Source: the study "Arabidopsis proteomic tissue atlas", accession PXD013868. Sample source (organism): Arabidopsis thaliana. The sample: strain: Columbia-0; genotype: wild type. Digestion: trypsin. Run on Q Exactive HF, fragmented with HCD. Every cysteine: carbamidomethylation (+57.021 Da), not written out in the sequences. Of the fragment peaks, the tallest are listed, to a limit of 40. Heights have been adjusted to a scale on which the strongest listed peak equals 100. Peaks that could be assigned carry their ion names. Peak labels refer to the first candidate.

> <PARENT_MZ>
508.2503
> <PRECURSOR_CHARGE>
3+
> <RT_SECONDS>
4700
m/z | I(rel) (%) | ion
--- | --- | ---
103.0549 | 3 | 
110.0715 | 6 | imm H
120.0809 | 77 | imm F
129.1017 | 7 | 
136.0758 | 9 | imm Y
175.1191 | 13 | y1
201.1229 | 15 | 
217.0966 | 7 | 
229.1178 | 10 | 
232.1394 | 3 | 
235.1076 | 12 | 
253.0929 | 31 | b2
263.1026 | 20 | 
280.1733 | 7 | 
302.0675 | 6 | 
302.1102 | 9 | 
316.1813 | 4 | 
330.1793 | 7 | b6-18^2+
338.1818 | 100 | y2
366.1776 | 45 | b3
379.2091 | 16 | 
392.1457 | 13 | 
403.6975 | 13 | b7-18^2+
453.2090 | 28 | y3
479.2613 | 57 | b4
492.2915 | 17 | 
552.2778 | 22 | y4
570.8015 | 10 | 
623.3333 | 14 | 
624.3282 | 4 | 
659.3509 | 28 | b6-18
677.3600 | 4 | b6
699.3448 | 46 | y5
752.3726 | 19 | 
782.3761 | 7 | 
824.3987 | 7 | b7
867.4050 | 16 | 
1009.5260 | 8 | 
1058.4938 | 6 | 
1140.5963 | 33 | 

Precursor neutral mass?
M = (m/z − 1.00728) × 3 = 1521.729 Da.

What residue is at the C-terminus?
R (arginine).

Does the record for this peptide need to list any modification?
Yes, list oxidation on M7.

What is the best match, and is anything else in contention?
DHLLPTM(ox)FVDYR
Confidence in the match: 0.99
Probably co-isolated: FDEMIFGR (2+, m/z 507.74): y2 232.14, b2 263.10, y3 379.21, b3 392.15, y4 492.29, y5 623.33, y6 752.37, y7 867.41